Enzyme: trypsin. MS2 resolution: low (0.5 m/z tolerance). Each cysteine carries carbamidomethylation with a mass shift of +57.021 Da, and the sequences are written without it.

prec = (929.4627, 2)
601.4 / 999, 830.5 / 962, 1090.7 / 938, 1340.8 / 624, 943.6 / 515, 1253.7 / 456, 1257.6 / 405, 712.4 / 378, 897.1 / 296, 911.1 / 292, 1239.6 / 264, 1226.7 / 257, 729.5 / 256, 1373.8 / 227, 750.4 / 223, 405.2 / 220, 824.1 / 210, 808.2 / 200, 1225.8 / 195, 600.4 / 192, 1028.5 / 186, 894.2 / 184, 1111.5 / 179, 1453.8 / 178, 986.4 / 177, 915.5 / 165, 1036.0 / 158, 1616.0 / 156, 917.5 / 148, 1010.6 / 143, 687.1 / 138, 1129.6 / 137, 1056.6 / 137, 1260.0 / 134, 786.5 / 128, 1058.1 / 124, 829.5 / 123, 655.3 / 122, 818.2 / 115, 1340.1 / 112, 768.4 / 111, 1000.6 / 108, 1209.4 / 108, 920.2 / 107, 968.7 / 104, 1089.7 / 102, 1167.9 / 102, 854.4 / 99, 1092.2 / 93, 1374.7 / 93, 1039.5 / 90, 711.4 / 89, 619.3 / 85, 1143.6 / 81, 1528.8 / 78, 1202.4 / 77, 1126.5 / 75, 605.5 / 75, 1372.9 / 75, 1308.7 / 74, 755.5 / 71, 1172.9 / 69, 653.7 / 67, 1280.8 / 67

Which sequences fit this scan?
IESGMSYFITQPVYSK(+8), almost certain, 99%

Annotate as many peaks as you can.
405.2  y3
601.4  y5
605.5  b6
711.4  y6-H2O
712.4  y6-NH3
729.5  y6
750.4  b7-H2O
768.4  b7
830.5  y7
915.5  b8
943.6  y8
1000.6  a9
1028.5  b9
1090.7  y9
1111.5  b10-H2O
1129.6  b10
1239.6  b11-H2O
1253.7  y10
1257.6  b11
1340.8  y11
1453.8  b13
1528.8  y13

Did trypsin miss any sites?
None were missed.

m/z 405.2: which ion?
The peak at m/z 405.2 comes from y3, that is, the last 3 residues (YSK), charge 1+.